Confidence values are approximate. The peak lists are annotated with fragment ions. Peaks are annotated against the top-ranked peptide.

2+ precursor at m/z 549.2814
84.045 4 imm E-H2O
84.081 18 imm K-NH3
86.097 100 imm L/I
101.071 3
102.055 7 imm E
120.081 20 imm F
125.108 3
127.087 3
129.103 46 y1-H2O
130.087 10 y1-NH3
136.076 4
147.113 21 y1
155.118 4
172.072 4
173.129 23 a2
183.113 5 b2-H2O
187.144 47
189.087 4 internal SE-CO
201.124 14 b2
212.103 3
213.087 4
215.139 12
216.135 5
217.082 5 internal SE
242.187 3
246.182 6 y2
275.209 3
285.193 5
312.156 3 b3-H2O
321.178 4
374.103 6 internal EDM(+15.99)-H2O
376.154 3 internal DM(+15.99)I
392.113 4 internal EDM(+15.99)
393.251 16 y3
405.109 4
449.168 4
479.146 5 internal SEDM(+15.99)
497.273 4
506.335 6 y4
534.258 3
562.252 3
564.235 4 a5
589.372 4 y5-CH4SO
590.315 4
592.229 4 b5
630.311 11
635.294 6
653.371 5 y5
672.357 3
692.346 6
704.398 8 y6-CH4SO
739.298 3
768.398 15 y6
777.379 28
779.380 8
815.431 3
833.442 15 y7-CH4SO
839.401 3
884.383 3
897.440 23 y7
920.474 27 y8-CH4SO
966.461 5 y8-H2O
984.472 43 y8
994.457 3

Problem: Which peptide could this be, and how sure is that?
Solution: LSEDM(+15.99)IFVK
Confidence: firm

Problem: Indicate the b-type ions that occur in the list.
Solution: b2 and b5.

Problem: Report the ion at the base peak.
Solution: The ion at m/z 86.097 is imm L/I, corresponding to the immonium ion of leucine or isoleucine.

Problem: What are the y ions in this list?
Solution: y1, y2, y3, y4, y5, y6, y7 and y8.

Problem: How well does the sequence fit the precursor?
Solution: Theoretical m/z 549.2810; mass error +0.7 ppm.